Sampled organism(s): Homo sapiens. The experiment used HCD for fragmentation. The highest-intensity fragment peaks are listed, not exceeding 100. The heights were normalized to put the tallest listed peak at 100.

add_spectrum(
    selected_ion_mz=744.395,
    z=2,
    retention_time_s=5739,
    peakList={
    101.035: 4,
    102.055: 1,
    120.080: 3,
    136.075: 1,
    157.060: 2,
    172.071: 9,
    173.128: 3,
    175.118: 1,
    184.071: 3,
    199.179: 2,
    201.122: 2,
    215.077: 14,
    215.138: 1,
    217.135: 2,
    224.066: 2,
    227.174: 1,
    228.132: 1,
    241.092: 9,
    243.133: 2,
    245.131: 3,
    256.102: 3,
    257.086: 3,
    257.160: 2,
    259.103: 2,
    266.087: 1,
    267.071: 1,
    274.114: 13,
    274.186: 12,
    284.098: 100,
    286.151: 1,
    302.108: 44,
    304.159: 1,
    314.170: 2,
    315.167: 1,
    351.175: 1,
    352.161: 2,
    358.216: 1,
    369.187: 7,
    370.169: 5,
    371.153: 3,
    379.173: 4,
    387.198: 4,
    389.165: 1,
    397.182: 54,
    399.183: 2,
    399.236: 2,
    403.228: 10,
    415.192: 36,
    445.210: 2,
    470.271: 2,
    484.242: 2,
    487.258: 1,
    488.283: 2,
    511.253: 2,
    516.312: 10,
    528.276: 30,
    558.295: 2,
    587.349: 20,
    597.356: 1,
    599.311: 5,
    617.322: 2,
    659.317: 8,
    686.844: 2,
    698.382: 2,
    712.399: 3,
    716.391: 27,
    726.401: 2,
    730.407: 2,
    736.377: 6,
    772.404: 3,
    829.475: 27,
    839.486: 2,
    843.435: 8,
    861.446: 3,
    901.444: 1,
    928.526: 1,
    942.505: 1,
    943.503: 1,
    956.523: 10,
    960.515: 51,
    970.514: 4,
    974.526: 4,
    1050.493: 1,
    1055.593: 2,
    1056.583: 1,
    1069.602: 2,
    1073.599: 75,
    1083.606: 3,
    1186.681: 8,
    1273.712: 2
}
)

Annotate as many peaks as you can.
274.186  y2
403.228  y3
516.312  y4
587.349  y5
716.391  y6
829.475  y7
960.515  y8
1073.599  y9
1186.681  y10
1273.712  y11
101.035  b1
215.077  b2
302.108  b3
415.192  b4
528.276  b5
659.317  b6
772.404  b7
901.444  b8
257.160  y2-NH3
698.382  y6-H2O
942.505  y8-H2O
1055.593  y9-H2O
284.098  b3-H2O
397.182  b4-H2O
511.253  b5-NH3
274.114  a3
387.198  a4
173.128  int. SI-CO
199.179  int. II-CO
201.122  int. SI
215.138  int. LE-CO
217.135  int. IM-CO
227.174  int. II
243.133  int. LE
245.131  int. IM
286.151  int. ER
314.170  int. LEA
315.167  int. NSI
358.216  int. IIM
399.236  int. LER
445.210  int. MLEA
470.271  int. ALER
487.258  int. IMLE
102.055  immonium E
943.503  y8-H2O+i

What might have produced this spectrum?
  [+43.0058]-GNSIIMLEALERV, 99%

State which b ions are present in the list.
b1, b2, b3, b4, b5, b6, b7 and b8.

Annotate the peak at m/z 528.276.
The peak at m/z 528.276 is assigned to b5, which represents the first 5 residues (GNSII), charge 1+.